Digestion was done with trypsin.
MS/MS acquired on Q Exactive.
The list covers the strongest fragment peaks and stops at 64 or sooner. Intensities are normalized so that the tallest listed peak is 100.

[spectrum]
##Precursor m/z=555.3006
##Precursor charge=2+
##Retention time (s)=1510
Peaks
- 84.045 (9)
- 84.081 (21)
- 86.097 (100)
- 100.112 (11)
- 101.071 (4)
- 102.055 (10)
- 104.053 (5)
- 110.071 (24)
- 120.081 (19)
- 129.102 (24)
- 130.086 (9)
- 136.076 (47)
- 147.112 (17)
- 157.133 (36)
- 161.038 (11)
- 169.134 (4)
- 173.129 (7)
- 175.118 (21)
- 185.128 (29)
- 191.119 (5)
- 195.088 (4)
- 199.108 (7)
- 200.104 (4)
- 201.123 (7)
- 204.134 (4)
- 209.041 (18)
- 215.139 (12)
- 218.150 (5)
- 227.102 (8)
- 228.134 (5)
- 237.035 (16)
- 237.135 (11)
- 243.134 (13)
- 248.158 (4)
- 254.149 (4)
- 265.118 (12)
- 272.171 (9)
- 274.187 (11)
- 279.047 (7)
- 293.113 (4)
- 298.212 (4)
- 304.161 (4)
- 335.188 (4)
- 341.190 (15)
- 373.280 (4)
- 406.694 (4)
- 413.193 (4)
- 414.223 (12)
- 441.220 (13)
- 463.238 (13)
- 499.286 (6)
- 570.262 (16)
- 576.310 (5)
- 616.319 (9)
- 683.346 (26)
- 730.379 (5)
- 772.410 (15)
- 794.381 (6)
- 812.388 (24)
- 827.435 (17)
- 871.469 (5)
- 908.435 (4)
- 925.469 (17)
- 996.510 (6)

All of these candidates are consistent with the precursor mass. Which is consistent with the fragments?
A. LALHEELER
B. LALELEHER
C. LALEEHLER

Candidate B.

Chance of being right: 0.99
Marked peaks:
175.118 → y1
304.161 → y2
441.220 → y3
570.262 → y4
683.346 → y5
812.388 → y6
406.694 → y6^2
925.469 → y7
463.238 → y7^2
996.510 → y8
185.128 → b2
298.212 → b3
794.381 → y6-H2O
157.133 → a2
215.139 → int. LE-CO
243.134 → int. LE
84.045 → imm. E-H2O
86.097 → imm. L/I
102.055 → imm. E
110.071 → imm. H